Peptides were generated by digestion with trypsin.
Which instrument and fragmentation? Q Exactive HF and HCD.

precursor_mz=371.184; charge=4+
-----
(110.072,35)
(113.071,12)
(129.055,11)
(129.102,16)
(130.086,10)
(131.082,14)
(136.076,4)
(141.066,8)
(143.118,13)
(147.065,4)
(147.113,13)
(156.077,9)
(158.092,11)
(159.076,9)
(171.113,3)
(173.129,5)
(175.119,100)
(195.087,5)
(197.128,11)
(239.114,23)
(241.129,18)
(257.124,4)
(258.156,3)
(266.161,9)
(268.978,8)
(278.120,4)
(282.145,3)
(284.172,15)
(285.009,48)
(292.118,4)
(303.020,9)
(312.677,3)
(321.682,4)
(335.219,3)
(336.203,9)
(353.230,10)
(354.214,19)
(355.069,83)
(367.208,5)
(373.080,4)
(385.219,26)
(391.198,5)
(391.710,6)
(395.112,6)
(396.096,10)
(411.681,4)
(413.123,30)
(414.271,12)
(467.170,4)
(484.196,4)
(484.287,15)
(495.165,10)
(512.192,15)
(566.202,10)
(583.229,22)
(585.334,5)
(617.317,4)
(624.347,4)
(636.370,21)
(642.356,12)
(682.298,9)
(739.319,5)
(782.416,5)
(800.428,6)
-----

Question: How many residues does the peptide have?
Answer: Peptide length = 14 residues.

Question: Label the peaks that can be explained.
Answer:
147.11	y1 +K
284.17	y2 +H
385.22	y3 +T
484.29	y4 +V
585.33	y5 +T
642.36	y6 +G
321.68	y6++
800.43	y8 +GT
413.12	b3 +C(cam)DH
512.19	b4 +V
583.23	b5 +A
292.12	b5++
682.30	b6 +V
739.32	b7 +G
129.10	y1-H2O
130.09	y1-NH3
266.16	y2-H2O
367.21	y3-H2O
624.35	y6-H2O
312.68	y6-H2O++
782.42	y8-H2O
391.71	y8-H2O++
395.11	b3-H2O
411.68	b8-H2O++
484.20	a4
110.07	H immonium

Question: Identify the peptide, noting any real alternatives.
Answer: C(cam)DHVAVGTGTVTHK, 0.99

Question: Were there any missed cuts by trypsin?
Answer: No missed sites.